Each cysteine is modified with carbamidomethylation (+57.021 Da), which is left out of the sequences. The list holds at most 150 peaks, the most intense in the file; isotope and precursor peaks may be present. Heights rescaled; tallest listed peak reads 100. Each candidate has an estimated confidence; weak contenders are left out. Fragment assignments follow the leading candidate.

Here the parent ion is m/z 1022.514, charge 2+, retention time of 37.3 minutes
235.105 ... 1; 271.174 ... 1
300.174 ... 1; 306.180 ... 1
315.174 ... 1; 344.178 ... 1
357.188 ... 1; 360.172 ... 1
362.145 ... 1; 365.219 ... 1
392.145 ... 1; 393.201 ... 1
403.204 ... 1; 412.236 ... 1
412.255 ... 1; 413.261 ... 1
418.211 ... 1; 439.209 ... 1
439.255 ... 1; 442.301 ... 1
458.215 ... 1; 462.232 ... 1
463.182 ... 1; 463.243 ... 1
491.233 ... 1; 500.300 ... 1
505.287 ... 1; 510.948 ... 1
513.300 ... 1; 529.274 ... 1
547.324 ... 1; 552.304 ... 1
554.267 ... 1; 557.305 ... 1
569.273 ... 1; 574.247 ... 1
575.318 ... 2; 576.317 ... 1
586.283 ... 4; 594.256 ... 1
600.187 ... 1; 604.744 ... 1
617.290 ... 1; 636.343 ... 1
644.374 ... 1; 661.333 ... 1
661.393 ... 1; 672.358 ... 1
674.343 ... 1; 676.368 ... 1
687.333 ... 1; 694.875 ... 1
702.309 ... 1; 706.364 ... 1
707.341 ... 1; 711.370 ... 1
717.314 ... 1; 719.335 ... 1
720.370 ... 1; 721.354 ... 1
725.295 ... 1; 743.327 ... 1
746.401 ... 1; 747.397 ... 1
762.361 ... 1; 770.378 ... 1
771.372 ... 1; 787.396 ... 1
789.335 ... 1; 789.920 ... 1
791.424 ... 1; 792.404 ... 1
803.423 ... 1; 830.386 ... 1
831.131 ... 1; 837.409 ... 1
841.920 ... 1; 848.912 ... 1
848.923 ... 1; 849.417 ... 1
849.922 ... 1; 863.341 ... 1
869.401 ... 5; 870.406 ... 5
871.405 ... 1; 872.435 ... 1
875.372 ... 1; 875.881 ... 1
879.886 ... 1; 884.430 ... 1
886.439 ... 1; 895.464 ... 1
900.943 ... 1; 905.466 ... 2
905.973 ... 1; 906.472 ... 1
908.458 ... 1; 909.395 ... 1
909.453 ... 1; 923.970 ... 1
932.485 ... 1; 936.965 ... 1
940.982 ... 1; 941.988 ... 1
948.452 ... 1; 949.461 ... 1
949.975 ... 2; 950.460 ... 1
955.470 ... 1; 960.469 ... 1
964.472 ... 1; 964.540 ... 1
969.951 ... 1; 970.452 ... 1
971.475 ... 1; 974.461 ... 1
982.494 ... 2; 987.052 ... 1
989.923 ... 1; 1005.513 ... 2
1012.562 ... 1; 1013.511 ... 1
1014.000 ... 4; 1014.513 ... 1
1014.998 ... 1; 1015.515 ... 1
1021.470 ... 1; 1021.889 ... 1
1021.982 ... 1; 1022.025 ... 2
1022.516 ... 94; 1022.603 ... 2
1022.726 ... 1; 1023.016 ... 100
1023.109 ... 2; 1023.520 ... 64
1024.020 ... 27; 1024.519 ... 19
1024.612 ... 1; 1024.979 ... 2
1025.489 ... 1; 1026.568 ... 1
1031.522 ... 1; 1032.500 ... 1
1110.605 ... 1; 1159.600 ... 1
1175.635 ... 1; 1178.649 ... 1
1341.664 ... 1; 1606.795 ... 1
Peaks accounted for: 586.283 y4 | 869.401 y7 +PAD | 982.494 y8 +L | 848.923 y14 2+ | 905.466 y15 2+ +L | 940.982 y16 2+ +A | 235.105 b2 +YA | 462.232 b4 +LN | 575.318 b5 +I | 1175.635 b10 | 672.358 b12 2+ +PA | 949.461 b16 2+ | 964.472 y8-H2O | 557.305 b5-H2O | 687.333 b6-NH3 | 787.396 b7-H2O | 721.354 b13-NH3 2+ | 547.324 a5 | 1013.511 precursor-H2O 2+ | 1014.000 precursor-NH3 2+ | 1022.516 precursor 2+ | 344.178 IET internal | 412.255 ALNI internal | 594.256 PADFY internal | 576.317 b5 iso1 | 870.406 y7 iso1 | 871.405 y7 iso2 | 905.973 y15 2+ iso1 | 906.472 y15 2+ iso2 | 1023.016 precursor 2+ iso1 | 1023.520 precursor 2+ iso2 | 1024.020 precursor 2+ iso3
Assignment: YALNIETEKLPADFYEK
Estimated probability: 99%
Formula: C95H142N20O30
Theoretical neutral mass: 2043.0201 Da
Precursor neutral mass: 2043.013 Da
Residues the ladder does not order: E6-K9, P11-A12, F14-E16

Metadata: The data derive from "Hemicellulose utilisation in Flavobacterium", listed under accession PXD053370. Organism(s): Flavobacterium sp. F52. Experimental condition: strain: DSM2064 (UW101); material: whole cells; medium: minimal A medium with xyloglucan. The protein sample was treated with trypsin for digestion. Acquired on Orbitrap Fusion.